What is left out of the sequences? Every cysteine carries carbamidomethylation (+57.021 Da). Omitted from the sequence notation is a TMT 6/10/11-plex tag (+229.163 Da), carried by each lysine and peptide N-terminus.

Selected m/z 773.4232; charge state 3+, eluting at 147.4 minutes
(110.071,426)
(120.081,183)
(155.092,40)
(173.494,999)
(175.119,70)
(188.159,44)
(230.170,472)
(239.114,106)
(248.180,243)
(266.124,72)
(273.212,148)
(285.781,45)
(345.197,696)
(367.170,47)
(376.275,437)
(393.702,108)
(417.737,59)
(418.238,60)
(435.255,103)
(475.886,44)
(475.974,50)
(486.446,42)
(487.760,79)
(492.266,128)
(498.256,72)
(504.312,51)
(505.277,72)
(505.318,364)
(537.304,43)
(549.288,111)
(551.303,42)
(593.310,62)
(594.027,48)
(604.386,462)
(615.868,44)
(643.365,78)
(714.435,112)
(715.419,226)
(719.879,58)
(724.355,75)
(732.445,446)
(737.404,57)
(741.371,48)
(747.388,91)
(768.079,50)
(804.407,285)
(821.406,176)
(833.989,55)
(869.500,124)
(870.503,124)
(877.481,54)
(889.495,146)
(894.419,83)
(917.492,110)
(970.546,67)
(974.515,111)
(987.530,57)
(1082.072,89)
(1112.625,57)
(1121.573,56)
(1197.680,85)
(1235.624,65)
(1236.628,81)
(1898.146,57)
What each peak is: 376.275 y1+ +K | 505.318 y2+ +E | 604.386 y3+ +V | 732.445 y4+ +Q | 869.500 y5+ +H | 435.255 y5++ | 970.546 y6+ +T | 1197.680 y9+ +GGL | 987.530 y17++ | 345.197 b1+ +N(+0.98) | 492.266 b2+ +F | 549.288 b3+ +G | 747.388 b5+ +PT | 804.407 b6+ +G | 917.492 b7+ +I | 974.515 b8+ +G | 1121.573 b9+ +F | 1235.624 b11+ +GG | 714.435 y4-H2O+ | 715.419 y4-NH3+ | 889.495 a7+ | 239.114 TH internal | 266.124 HQ internal | 367.170 THQ internal | 110.071 imm(H) | 120.081 imm(F) | 230.170 tag ion | 870.503 y5+ 13C | 1236.628 b11+ 13C
Best hit: N(+0.98)FGPTGIGFGGLTHQVEK
P(correct): 0.99
Lower-ranked matches: none
Elemental formula: C100[13C]8H166N24[15N]2O30
Monoisotopic mass: 2317.2472 Da
Error: +0.2 ppm
Explained intensity: 63%
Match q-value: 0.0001
Taxon: Sus scrofa
Measured neutral mass: 2317.248 Da

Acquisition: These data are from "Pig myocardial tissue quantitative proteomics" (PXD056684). Biological source: Sus scrofa domesticus. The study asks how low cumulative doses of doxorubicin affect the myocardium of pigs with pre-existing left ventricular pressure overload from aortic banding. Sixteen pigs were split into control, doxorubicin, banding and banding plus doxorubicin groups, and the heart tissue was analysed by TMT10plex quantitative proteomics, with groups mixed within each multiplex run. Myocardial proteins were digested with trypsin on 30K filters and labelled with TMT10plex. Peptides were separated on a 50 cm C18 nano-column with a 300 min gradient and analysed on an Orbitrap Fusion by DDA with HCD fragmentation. The sample: strain: Large White; material: myocardial tissue. Digestion was done with trypsin. Data were collected with HCD fragmentation on Orbitrap Fusion.